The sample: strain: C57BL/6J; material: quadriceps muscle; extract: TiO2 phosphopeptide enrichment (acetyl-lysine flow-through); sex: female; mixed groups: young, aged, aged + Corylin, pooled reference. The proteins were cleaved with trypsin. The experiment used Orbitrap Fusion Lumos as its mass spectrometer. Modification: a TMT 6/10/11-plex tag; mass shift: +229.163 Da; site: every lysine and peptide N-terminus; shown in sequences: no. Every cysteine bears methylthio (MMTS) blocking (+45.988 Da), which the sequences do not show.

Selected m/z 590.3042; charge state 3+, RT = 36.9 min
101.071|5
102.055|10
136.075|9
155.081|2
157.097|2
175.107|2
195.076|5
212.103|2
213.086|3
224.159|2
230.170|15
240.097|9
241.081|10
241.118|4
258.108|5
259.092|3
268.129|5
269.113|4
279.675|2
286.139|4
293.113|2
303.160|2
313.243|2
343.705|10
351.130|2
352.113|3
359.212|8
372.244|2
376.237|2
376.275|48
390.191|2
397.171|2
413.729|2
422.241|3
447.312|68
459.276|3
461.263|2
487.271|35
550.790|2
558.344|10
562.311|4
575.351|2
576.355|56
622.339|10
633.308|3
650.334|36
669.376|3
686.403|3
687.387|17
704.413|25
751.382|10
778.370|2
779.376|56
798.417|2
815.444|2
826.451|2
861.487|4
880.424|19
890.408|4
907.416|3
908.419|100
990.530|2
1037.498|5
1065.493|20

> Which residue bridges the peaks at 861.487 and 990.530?
It works out to 129.043, which fits glutamate (E) (residue mass 129.043).

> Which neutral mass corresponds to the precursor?
By the relation M = (m/z − 1.00728) × 3, M is 1767.891 Da.

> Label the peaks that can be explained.
immonium Q = 101.071; immonium E = 102.055; immonium Y = 136.075; whole tag = 230.170; internal EQ-H2O = 240.097; internal EE-H2O = 241.081; internal EQ = 258.108; internal EE = 259.092; internal YE = 293.113; b1 = 359.212; y1 = 376.275; y5-H2O 2+ = 422.241; a2 = 459.276; b2 = 487.271; a3 = 622.339; b3-NH3 = 633.308; b3 = 650.334; a4 = 751.382; b4 = 779.376; y5 = 861.487; a5 = 880.424; b5-H2O = 890.408; b5 = 908.419; y6 = 990.530

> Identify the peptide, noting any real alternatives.
* EQYEEEQEVK | 99%

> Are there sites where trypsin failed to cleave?
None were missed.

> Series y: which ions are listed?
y1, y5 and y6.